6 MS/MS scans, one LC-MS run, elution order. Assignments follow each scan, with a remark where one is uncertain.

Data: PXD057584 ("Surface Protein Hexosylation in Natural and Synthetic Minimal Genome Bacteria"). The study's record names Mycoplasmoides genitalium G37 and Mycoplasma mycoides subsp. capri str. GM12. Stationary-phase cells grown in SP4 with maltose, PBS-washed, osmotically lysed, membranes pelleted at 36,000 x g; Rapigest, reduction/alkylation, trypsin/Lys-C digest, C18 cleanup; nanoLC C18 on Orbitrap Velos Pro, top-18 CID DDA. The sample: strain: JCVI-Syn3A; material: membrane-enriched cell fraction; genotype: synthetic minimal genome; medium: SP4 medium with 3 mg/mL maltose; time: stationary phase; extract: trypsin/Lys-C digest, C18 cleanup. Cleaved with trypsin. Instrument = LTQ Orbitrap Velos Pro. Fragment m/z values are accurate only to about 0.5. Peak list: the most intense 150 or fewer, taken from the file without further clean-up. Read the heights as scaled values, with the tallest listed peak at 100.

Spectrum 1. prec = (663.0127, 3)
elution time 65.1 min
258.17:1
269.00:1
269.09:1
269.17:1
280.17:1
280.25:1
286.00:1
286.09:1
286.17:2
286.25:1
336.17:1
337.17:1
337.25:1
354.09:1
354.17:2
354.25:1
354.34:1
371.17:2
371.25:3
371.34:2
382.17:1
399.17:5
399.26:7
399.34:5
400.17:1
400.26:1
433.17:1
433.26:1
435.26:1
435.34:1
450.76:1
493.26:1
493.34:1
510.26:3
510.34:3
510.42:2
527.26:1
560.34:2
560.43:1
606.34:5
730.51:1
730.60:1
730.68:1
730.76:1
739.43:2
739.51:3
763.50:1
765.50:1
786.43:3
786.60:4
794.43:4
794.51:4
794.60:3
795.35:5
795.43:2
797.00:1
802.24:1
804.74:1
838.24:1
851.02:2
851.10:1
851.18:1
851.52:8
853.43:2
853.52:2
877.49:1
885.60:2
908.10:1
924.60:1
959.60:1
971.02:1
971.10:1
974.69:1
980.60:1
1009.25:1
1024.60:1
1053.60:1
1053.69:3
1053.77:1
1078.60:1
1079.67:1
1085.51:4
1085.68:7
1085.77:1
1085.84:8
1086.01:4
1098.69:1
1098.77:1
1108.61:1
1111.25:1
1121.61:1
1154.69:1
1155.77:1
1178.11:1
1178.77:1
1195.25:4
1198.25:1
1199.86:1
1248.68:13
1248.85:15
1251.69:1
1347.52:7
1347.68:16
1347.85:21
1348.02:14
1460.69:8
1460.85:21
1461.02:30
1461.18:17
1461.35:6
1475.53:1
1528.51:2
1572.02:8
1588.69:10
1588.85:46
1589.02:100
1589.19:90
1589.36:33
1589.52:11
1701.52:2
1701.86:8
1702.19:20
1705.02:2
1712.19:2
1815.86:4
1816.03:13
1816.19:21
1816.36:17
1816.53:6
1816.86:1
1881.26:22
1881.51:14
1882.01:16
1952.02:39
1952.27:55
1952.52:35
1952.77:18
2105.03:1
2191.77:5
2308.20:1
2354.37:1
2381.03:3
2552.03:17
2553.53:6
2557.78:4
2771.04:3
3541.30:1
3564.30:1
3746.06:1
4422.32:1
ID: GNNIQIVYGGEQ(deam)EAIKPR (confidence 70%) / other (confidence 30%)
Ion assignments: 371.34 a4, 399.26 b4, 510.26 b5-NH3, 606.34 y16^3+, 739.51 b7, 794.51 b15^2+, 795.35 y14^2+, 851.52 y15^2+, 885.60 b8-NH3, 1085.84 y10, 1248.85 y11, 1347.85 y12, 1461.02 y13, 1572.02 y14-NH3, 1589.02 y14, 1702.19 y15, 1816.19 y16

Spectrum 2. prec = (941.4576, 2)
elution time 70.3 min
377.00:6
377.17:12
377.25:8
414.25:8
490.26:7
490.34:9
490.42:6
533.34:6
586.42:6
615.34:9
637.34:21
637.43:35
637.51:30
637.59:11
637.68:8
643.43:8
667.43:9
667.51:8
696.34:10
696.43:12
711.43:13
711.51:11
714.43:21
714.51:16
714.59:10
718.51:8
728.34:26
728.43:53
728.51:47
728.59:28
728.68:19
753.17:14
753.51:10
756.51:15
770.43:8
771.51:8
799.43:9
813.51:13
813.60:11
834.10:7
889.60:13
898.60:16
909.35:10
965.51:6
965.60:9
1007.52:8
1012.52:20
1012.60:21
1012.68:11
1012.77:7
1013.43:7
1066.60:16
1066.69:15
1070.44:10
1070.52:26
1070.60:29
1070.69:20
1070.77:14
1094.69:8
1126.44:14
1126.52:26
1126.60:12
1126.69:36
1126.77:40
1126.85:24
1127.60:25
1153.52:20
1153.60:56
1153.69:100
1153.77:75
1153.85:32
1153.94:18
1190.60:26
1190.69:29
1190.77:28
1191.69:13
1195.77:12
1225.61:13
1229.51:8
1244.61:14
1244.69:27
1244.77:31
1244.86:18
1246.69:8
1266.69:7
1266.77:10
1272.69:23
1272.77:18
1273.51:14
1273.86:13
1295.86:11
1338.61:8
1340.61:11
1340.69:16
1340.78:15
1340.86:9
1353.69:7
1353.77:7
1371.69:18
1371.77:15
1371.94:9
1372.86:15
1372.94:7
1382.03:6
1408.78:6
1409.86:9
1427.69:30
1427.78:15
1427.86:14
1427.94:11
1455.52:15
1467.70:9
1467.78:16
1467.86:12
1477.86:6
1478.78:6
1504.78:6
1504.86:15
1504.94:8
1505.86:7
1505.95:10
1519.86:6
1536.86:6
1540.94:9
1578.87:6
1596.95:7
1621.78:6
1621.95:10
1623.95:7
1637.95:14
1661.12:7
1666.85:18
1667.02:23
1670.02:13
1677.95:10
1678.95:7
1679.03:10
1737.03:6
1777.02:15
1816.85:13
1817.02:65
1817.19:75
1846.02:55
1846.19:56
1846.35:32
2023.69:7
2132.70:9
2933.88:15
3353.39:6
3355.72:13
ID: VIEISDVNGSD(cam)YSLEGK (confidence 20%) / VIEISDVNGSDYSLE(cam)GK (confidence 15%) / other (confidence 65%)
The doubt is over which residue is modified.
Ion assignments under the best match: 533.34 y5, 696.43 y6, 714.43 y13^2+, 728.43 a7, 756.51 b7, 1012.60 y9, 1126.77 y10, 1225.61 y11, 1340.69 y12, 1408.78 a13, 1427.69 y13, 1540.94 y14, 1661.12 b15-H2O, 1670.02 y15

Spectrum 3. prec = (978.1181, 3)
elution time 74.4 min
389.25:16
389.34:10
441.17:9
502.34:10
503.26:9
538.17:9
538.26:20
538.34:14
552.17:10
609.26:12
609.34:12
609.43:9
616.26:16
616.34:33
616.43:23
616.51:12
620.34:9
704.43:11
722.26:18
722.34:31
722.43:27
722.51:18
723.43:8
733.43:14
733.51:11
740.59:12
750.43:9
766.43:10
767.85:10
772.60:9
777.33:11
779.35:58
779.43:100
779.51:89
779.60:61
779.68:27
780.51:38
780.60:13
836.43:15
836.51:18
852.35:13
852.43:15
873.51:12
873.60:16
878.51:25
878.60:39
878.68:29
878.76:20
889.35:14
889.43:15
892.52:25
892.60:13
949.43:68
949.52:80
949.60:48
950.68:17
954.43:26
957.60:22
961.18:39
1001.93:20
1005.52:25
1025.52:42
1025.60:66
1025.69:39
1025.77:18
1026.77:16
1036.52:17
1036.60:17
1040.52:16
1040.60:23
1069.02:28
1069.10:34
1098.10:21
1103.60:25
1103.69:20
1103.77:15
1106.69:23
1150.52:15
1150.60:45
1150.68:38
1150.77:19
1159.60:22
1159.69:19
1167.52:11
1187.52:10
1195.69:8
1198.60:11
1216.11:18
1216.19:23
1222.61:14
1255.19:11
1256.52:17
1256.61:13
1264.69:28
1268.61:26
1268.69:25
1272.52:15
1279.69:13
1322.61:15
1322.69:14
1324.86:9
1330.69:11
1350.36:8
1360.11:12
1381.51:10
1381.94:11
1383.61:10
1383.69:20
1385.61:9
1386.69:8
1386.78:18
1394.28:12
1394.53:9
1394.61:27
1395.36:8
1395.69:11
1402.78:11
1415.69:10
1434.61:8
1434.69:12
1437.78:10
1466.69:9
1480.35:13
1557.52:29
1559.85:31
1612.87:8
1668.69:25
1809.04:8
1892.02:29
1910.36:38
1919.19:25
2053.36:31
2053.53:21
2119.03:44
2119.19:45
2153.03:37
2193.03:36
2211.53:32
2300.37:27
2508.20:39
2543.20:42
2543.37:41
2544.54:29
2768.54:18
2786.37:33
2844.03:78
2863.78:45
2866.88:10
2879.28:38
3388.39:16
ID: KDDSYINLSNNGNNN(deam)NQ(deam)FVYNINQK (confidence 45%) / KDDSYINLSNNGNNN(deam)N(deam)QFVYNINQK (confidence 15%) / KDDSYINLSNN(deam)GNNNNQ(deam)FVYNINQK (confidence 10%) / KDDSYINLSNNGNN(deam)NNQ(deam)FVYNINQK (confidence 5%) / other (confidence 25%)
The doubt is over which residue is modified.
Ion assignments under the best match: 389.25 y3, 502.34 y4, 609.34 b5, 616.34 y5, 704.43 b6-H2O, 722.34 b6, 766.43 b14-H2O^2+, 779.43 y6, 836.51 b7, 878.60 y7, 949.52 b8, 954.43 b17^2+, 1025.60 y8, 1036.52 b9, 1150.60 b10, 1216.19 b21^2+, 1264.69 b11, 1268.61 y10, 1272.52 b22^2+, 1383.69 y11, 1402.78 y24^2+, 1668.69 y14, 2786.37 b24

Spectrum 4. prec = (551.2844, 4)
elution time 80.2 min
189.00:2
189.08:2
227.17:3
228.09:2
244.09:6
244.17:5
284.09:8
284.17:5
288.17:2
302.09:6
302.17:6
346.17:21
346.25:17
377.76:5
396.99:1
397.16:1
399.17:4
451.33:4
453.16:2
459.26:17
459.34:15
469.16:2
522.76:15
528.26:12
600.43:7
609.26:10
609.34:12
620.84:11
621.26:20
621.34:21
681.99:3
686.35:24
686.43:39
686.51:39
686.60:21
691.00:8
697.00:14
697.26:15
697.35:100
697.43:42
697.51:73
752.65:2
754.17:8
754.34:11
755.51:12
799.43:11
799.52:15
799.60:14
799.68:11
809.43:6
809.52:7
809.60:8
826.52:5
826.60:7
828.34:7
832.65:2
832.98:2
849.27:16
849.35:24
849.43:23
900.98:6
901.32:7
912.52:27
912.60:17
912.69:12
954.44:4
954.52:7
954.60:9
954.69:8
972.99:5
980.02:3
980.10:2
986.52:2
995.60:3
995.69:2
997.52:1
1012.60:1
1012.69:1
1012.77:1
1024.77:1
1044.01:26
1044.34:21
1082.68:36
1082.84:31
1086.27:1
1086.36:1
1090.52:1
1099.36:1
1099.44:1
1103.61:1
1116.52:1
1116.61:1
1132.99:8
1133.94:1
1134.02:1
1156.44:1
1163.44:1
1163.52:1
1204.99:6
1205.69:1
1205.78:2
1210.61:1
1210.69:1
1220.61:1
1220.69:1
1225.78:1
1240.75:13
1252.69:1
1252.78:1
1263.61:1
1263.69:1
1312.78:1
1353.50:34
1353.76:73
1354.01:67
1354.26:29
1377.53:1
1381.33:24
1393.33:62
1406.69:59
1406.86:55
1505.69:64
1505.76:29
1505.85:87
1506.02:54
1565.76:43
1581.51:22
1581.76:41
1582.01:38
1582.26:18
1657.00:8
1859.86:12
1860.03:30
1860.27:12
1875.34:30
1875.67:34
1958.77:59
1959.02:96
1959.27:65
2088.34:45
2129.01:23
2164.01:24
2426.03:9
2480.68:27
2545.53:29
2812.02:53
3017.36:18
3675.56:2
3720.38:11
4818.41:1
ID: DKFDDIDIHIH(cam)VPEGAVPK (confidence 35%) / DKFDDIDIH(cam)IHVPEGAVPK (confidence 30%) / other (confidence 35%)
The doubt is over which residue is modified.
Ion assignments under the best match: 302.17 b5-H2O^2+, 453.16 y5-H2O, 528.26 y14^3+, 600.43 y6, 620.84 y11^2+ or b16^3+, 621.34 b5, 686.43 b18^3+, 697.35 y7, 849.35 b7, 1044.01 y18^2+, 1103.61 y10, 1240.75 y11, 1353.76 y12, 1406.69 b11, 1505.85 b12, 1581.76 y14, 1860.03 b16, 1958.77 b17 or y17

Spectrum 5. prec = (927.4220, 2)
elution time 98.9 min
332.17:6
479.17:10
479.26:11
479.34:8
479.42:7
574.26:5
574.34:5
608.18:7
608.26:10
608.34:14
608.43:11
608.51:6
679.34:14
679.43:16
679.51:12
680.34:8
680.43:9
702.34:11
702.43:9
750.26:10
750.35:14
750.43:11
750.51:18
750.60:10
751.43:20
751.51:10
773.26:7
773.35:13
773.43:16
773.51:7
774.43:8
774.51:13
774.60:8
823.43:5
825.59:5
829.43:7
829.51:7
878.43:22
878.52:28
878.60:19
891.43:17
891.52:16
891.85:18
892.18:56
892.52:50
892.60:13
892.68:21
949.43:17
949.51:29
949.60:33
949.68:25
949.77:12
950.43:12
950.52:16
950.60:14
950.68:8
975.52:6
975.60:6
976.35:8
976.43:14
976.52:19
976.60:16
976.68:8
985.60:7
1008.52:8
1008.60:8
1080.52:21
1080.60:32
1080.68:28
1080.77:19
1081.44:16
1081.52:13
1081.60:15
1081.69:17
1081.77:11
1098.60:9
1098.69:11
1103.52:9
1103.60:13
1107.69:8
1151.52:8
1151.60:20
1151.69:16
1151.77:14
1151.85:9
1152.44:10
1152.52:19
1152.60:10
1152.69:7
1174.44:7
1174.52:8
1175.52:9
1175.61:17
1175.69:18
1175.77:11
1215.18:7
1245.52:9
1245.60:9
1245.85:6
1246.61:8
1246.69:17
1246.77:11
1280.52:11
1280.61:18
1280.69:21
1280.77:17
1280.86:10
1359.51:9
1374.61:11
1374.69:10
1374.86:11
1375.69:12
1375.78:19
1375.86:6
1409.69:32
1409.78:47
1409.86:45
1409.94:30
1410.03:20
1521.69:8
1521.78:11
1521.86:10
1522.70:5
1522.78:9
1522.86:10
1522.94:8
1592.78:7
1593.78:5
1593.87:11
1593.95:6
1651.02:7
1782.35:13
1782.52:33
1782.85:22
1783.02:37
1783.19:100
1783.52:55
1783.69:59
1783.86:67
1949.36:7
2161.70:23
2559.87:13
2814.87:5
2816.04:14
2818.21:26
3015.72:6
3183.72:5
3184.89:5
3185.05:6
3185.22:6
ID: MAELEQ(deam)AMAQAAEFANK (confidence 35%) / other (confidence 65%)
Ion assignments: 479.26 y4, 574.34 b5, 608.34 y5, 679.43 y6, 750.51 y7, 878.52 y8, 949.60 y9, 976.52 b9, 1080.60 y10, 1151.60 y11, 1175.69 b11, 1246.69 b12, 1280.69 y12, 1375.78 b13, 1409.78 y13, 1593.87 b15

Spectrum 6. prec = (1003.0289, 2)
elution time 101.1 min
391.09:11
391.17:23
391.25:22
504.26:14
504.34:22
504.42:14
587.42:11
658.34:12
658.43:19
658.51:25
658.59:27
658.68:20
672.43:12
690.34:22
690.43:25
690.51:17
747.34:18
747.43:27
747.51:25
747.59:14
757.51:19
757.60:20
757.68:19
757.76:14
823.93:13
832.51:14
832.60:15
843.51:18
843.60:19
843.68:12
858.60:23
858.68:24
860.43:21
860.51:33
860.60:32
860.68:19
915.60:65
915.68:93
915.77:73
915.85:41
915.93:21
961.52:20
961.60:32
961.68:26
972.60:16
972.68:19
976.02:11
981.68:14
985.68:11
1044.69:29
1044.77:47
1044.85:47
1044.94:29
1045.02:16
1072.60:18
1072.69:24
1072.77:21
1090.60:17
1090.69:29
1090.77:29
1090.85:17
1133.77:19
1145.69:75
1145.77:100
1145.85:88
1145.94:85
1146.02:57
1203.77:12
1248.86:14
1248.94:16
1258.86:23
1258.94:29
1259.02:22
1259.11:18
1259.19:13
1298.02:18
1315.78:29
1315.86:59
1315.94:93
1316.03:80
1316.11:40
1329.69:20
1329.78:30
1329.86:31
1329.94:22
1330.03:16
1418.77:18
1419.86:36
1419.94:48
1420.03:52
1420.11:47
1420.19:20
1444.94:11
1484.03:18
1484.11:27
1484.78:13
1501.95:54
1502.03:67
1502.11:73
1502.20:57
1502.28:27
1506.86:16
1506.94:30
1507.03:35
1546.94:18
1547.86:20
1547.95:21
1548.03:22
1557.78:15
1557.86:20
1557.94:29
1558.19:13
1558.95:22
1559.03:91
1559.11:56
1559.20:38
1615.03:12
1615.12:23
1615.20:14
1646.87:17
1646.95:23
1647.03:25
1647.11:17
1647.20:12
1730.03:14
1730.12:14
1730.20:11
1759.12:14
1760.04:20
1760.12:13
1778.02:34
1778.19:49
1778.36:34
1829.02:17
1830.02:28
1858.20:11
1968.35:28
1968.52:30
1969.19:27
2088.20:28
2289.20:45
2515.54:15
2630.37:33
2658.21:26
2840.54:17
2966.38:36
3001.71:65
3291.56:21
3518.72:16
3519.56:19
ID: (cam)-FADIGEGLTEGTVAEVLVK (confidence 40%) / other (confidence 60%)
Ion assignments: 391.17 b3, 504.34 b4, 587.42 y5, 658.59 y6, 672.43 b6-H2O, 690.43 b6, 747.43 b7, 757.60 y7, 832.60 a8, 858.68 y8, 860.51 b8, 915.68 y9, 961.60 b9, 1044.77 y10, 1072.69 b10-H2O, 1090.77 b10, 1145.77 y11, 1248.94 b12, 1258.94 y12, 1298.02 y13-H2O, 1315.94 y13, 1329.86 b13-H2O, 1418.77 b14, 1444.94 y14, 1484.03 y15-H2O, 1502.11 y15, 1548.03 b15, 1615.12 y16, 1647.03 b16, 1730.03 y17, 1760.04 b17